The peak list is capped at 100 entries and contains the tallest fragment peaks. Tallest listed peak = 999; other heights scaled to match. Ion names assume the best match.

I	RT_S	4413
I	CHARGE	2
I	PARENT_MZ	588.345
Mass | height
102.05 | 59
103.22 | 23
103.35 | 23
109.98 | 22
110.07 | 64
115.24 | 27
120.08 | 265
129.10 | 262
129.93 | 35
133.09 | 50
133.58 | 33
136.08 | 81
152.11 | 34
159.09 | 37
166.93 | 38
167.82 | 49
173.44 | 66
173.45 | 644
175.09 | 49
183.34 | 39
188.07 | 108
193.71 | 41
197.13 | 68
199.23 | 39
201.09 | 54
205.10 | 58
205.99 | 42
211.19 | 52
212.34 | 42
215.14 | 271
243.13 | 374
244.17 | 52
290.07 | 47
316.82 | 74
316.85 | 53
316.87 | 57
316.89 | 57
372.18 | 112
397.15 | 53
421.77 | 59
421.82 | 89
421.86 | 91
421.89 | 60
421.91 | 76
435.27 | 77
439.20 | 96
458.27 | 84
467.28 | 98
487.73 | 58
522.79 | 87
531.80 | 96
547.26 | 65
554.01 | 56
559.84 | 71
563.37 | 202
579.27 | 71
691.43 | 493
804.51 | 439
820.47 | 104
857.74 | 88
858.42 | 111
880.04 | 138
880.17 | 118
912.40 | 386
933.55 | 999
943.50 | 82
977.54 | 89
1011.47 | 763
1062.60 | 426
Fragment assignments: y3 435.27; y4 563.37; y5 691.43; y6 804.51; y7 933.55; y7^2 467.28; y8 1062.60; y8^2 531.80; b2 243.13; b3 372.18; b8^2 522.79; y7-H2O^2 458.27; a2 215.14; Imm-E 102.05; Imm-F 120.08
Candidates:
1) LEELQKRFI: 99%
Modifications: none | Calculated monoisotopic mass: 1174.6710 Da | Share of listed intensity explained: 44% | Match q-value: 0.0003 | Protein: Proteasome subunit beta type-2 (PSMB2, P49721) | Protein positions: 164-172 | Neutral mass: 1174.675 Da | Order not fixed by the main ion series: R7-F8

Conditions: The specimen is from Homo sapiens. Note that the peptides were measured with no protease digestion. The mass spectrometer was Orbitrap Fusion.